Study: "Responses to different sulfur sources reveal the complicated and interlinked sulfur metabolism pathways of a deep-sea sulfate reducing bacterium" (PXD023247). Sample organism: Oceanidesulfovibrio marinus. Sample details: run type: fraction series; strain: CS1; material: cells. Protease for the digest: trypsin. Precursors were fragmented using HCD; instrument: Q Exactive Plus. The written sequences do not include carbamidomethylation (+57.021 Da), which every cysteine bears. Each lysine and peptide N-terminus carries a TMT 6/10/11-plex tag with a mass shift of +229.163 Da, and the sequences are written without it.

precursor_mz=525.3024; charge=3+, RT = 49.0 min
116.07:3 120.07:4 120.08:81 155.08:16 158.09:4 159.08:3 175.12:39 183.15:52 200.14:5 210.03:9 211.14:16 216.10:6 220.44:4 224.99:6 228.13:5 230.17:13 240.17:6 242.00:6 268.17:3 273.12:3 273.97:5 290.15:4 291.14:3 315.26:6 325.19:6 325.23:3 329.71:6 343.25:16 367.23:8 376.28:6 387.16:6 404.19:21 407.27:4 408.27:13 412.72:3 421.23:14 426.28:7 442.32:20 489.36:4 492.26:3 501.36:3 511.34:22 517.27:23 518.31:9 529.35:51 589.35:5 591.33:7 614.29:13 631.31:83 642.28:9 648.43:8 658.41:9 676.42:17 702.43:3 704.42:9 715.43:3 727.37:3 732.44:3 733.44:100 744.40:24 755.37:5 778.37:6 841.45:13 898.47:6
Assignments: 733.44: b5, 631.31: y5, 120.08: imm(F), 183.15: int(PI-CO), 529.35: b3, 175.12: y1, 744.40: y6, 517.27: y4, 511.34: b3-H2O, 404.19: y3, 442.32: b2, 676.42: b4, 155.08: int(GP), 211.14: int(PI), 343.25: b1, 421.23: y7^2, 841.45: y7, 614.29: y5-NH3, 230.17: whole tag, 658.41: b4-H2O, 648.43: a4, 898.47: y8, 387.16: y3-NH3, 325.19: int(PIN), 315.26: a1, 228.13: int(IN), 200.14: int(IN-CO), 290.15: y2, 158.09: y1-NH3, 727.37: y6-NH3, 715.43: b5-H2O, 412.72: y7-NH3^2, 501.36: a3, 273.12: y2-NH3, 268.17: int(GPI)
ID: LVSFGPINLNDR
Confidence in the match: near certain
Other possibilities: none
PTMs: only the fixed ones
Formula: C68[13C]4H117N18[15N]O20
Calculated mass: 1572.8827 Da
Explained intensity: 81%
Bonds covered: 11 of 11
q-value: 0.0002
Protein: protein-glutamate O-methyltransferase (DQK91_12875, A0A6P1ZFV8)
Location: 208-219
Measured neutral mass: 1572.885 Da
Order taken from the database: none